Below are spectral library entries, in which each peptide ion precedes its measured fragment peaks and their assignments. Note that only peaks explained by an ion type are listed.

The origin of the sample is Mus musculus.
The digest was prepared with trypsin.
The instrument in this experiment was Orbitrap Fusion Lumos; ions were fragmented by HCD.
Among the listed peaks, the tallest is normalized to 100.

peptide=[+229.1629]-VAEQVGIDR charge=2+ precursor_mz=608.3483
158.092 18 y1-NH3
175.119 100 y1
229.118 5 internal ID
230.113 6 internal EQ-CO
230.170 93 cleaved tag
258.108 4 internal EQ
273.119 21 y2-NH3
290.146 6 y2
301.244 38 a1
329.146 12 internal AEQ
329.239 41 b1
400.276 25 b2
443.225 8 y4-NH3
460.252 16 y4
501.323 8 a3
529.318 49 b3
542.293 5 y5-NH3
559.320 14 y5
599.343 9 precursor-H2O++
629.382 17 a4
657.377 100 b4
670.352 10 y6-NH3
687.378 28 y6
728.450 10 a5
756.445 38 b5
796.440 6 b6-NH3
813.466 80 b6
816.421 20 y7
887.457 94 y8
898.555 8 a7
926.549 14 b7
1041.574 46 b8
Match confidence: firm

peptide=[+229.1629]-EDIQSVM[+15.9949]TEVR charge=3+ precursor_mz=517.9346
158.092 2 y1-NH3
175.119 12 y1
230.170 9 cleaved tag
257.161 3 y2-NH3
274.188 18 y2
359.213 6 b1
403.230 6 y3
474.240 100 b2
486.267 2 y4-H2O
504.278 17 y4
559.329 6 a3
587.319 70 b3
633.301 3 y5-H2O
651.313 19 y5
686.383 11 y6-CH4SO
715.382 23 b4
750.381 3 y6
773.415 27 y7-CH4SO
784.403 22 b5-H2O
802.414 14 b5
837.412 8 y7
884.449 4 b6-NH3
901.475 3 b6
Match confidence: firm

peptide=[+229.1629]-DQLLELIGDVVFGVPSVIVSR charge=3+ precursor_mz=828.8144
120.081 5 Imm-F
175.119 8 y1
227.175 7 internal LL
230.170 38 cleaved tag
266.150 6 internal VPS-H2O
284.160 8 internal VPS
286.140 8 internal IGD
304.166 7 internal VFG
397.245 15 internal PSVI
473.256 16 b2
586.340 31 b3
699.425 35 b4
757.457 100 y7
856.523 9 y8
913.547 66 y9
941.550 79 b6
1054.637 14 b7
1060.615 64 y10
1061.618 65 y20-H2O++
1159.684 35 y11
1226.683 47 b9
1258.749 10 y12
1259.745 11 y12 M+1
Match confidence: firm

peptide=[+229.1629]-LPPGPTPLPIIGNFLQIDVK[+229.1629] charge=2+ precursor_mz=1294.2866
230.170 100 cleaved tag
252.134 10 internal PPG
315.259 33 a1
319.141 5 internal GNF
324.229 7 internal LPI
343.254 42 b1
353.182 8 internal PGPT
376.276 45 y1
409.246 5 internal PTPL
421.281 6 internal PLPI
432.225 20 internal IGNF
440.307 15 b2
450.235 17 internal PPGPT
475.344 82 y2
495.294 5 internal PIIGN
563.320 9 internal PGPTPL
590.372 28 y3
594.382 6 b4
642.362 6 internal PIIGNF
703.456 21 y4
792.482 7 b6
831.514 13 y5
944.597 13 y6
974.624 11 a8
1002.620 10 b8
1091.668 6 y7
1114.659 6 y19-NH3++
1123.162 11 y19++
1262.733 22 y9
1263.735 23 y9 M+1
1375.814 5 y10
1585.954 26 y12
1586.956 33 y12 M+1
1796.089 5 y14
1797.089 9 y14 M+1
Match confidence: firm

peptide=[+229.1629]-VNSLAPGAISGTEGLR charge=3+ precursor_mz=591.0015
155.082 31 internal PG
158.092 3 y1-NH3
175.119 16 y1
201.123 3 internal SL
226.119 48 internal APG
230.170 14 cleaved tag
271.177 2 y2-NH3
301.244 6 a1
328.198 4 y3-NH3
329.239 13 b1
339.203 3 internal LAPG
345.225 19 y3
426.235 2 internal PGAIS
443.282 19 b2
457.241 2 y4-NH3
474.268 7 y4
502.319 17 a3
512.303 13 b3-H2O
529.286 3 y11++
530.314 85 b3
575.315 6 y5
615.309 3 y6-NH3
615.403 29 a4
625.388 11 b4-H2O
632.336 32 y6
643.398 83 b4
686.439 11 a5
701.358 10 y7-H2O
714.435 96 b5
719.368 100 y7
814.442 3 y8-H2O
832.452 36 y8
868.509 14 b7
903.489 20 y9
911.551 7 a8
939.545 18 b8
942.500 4 y10-H2O
960.510 50 y10
1039.552 4 y11-H2O
1040.538 3 y11-NH3
1057.563 38 y11
1128.597 2 y12
Match confidence: firm

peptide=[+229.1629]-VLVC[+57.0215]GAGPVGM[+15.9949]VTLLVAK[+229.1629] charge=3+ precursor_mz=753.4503
187.144 4 internal TL-CO
201.123 3 internal VT
205.064 7 internal GM[+15.9949]
215.139 3 internal TL
230.170 18 cleaved tag
254.150 7 internal GPV
329.238 5 b1
376.276 29 y1
401.185 4 internal PVGM[+15.9949]
405.180 3 internal GM[+15.9949]VT
442.323 10 b2
447.313 52 y2
541.391 19 b3
546.381 48 y3
659.465 40 y4
701.421 12 b4
758.443 18 b5
772.549 16 y5
801.484 9 a6
829.479 45 b6
873.596 25 y6
886.501 100 b7
972.663 4 y7
1054.627 14 a9
1082.621 44 b9
1112.723 5 y9-CH4SO
1139.643 18 b10
1222.678 4 b11-CH4SO
1286.677 5 b11
Match confidence: firm